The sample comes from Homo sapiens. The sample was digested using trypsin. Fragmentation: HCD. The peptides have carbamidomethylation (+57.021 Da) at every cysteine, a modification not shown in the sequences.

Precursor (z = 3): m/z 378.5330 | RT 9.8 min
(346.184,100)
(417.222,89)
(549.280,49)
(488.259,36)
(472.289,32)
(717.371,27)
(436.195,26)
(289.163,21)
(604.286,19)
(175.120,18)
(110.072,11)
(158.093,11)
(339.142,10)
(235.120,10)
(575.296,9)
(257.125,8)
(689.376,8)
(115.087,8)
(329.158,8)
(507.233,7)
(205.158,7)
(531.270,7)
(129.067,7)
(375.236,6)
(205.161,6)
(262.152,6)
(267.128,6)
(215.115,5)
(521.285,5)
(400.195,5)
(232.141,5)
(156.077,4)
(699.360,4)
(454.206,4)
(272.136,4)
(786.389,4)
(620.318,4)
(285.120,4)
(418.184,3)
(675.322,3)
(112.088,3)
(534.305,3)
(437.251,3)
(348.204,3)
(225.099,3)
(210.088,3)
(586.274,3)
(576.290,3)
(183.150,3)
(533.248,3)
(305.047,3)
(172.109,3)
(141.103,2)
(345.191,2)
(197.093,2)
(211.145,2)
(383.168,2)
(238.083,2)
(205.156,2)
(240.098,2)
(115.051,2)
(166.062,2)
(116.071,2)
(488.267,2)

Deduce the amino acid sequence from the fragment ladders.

The precursor ion at m/z 378.5330 carries charge 3+, so its neutral mass is 1132.577 Da.

Starting from water plus a proton (19.018), the y series reads from the C-terminus:
y1 175.120: +156.102 = R
y2 232.141: +57.021 = G
y3 289.163: +57.022 = G
y4 346.184: +57.021 = G
y5 417.222: +71.038 = A
y6 488.259: +71.037 = A
y 699.360: +211.101 = a mass that would fit N + P
y 786.389: +87.029 = S
MH+ - last y ion: 347.20 = unidentified residues

b series, N-terminal residue first, counted from a proton (1.007):
b2 211.145: +210.138 = a mass that would fit L/I + P
b3 348.204: +137.059 = H
b 549.280: +201.076 = a mass that would fit N + S
b 717.371: +168.091 = a mass that would fit A + P

Across the two ladders, b 549.280 to the complement of y 699.360: 114.05 = a gap consistent with N, or G + G
Across the two ladders, b 549.280 to the complement of y 488.259: 97.05 = P

Partial sequence: [210.138]HS[114.05]PAAGGGR.

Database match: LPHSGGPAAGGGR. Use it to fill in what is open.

210.138 = LP (calculated 210.137)
114.05 = GG (calculated 114.043)
Calculated mass 1132.574 Da; observed 1132.577 Da.

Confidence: 99%
Ion assignments: y1 (175.120) | y2 (232.141) | y3 (289.163) | y4 (346.184) | y5 (417.222) | y6 (488.259) | y9 (699.360) | y10 (786.389) | b2 (211.145) | b3 (348.204) | b6 (549.280) | b8 (717.371) | y1-NH3 (158.093) | y2-NH3 (215.115) | y3-NH3 (272.136) | y4-NH3 (329.158) | y5-NH3 (400.195) | b6-H2O (531.270) | a2 (183.150) | a6 (521.285) | a8 (689.376) | int GG (115.051) | int AG (129.067) | int HS (225.099) | int PH (235.120) | int AAGG (257.125) | int HSGG (339.142) | int PHSGG (436.195) | int PHSGGP (533.248) | imm. H (110.072) | imm. R-NH3 (112.088)